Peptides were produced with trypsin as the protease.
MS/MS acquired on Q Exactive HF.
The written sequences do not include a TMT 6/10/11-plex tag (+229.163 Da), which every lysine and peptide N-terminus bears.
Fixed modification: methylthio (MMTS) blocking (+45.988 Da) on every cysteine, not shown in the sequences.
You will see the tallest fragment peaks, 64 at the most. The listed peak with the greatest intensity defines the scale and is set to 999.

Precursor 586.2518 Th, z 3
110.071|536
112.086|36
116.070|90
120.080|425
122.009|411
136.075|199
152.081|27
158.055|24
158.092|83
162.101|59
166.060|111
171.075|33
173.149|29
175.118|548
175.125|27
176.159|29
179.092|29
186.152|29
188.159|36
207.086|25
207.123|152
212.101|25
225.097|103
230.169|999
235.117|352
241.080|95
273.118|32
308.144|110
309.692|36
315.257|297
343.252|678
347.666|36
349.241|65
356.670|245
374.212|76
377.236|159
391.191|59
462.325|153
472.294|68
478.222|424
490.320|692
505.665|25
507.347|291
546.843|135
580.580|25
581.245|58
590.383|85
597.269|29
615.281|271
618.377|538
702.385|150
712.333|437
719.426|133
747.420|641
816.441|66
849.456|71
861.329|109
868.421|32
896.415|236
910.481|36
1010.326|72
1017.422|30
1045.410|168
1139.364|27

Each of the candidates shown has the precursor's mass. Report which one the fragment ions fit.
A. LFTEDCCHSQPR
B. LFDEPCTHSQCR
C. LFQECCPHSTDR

(C)

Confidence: 0.99
Annotated peaks:
m/z 110.071: imm. H
m/z 112.086: imm. R-NH3
m/z 120.080: imm. F
m/z 158.092: y1-NH3
m/z 175.118: y1
m/z 207.086: internal-HS-H2O
m/z 207.123: internal-PH-CO
m/z 225.097: internal-HS
m/z 230.169: whole tag
m/z 235.117: internal-PH
m/z 273.118: y2-NH3
m/z 308.144: y5(2+)
m/z 315.257: a1
m/z 343.252: b1
m/z 347.666: y6-H2O(2+)
m/z 356.670: y6(2+)
m/z 391.191: y3
m/z 462.325: a2
m/z 478.222: y4
m/z 490.320: b2
m/z 505.665: y8(2+)
m/z 580.580: precursor-NH3(3+)
m/z 590.383: a3
m/z 597.269: y5-H2O
m/z 615.281: y5
m/z 618.377: b3
m/z 712.333: y6
m/z 719.426: a4
m/z 747.420: b4
m/z 861.329: y7
m/z 868.421: a5
m/z 896.415: b5
m/z 1010.326: y8
m/z 1017.422: a6
m/z 1045.410: b6
m/z 1139.364: y9